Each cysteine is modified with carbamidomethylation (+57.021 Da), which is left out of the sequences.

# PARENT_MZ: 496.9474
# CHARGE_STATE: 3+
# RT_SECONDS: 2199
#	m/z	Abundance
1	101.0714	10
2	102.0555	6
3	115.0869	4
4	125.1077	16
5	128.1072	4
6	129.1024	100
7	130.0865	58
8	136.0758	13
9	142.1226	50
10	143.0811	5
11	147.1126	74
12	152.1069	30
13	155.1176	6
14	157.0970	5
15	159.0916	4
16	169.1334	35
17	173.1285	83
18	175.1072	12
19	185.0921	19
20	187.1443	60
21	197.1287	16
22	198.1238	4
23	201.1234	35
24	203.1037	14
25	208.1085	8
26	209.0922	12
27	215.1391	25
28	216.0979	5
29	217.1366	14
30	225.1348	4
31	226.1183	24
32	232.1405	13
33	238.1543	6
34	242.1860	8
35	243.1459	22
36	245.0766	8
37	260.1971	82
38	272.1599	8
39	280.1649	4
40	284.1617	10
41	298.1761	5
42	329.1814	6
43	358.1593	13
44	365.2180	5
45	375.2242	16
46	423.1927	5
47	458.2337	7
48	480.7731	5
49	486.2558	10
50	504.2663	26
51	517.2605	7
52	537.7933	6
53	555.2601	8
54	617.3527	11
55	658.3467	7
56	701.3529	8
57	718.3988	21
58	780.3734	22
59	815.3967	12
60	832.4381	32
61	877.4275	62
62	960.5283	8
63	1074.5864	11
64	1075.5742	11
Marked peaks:
ion	m/z
immonium E	102.0555
y1-18	129.1024
y1-17	130.0865
y1	147.1126
a2	187.1443
b2-18	197.1287
b2	215.1391
y2-18	242.1860
y2	260.1971
b3-18	298.1761
internal NTI	329.1814
internal IED	358.1593
y3	375.2242
internal NKNT	458.2337
y8(2+)	480.7731
y4-18	486.2558
y4	504.2663
y9(2+)	537.7933
y5	617.3527
y6	718.3988
y7	832.4381
y8	960.5283
y9	1074.5864
Best candidate: LTTVNKNTIEDLK
Assignment confidence: 99%
Modified residues: none; Precursor mass error: +0.6 ppm; Bond coverage: 10 of 12; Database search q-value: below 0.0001; Precursor neutral mass: 1487.820 Da; Residues the ladder does not order: L1-T2, T3-V4

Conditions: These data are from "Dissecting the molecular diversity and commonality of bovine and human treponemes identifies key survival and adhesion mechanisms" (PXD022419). The sample: material: cell pellet. The sample was digested using trypsin. Acquisition instrument: Q Exactive.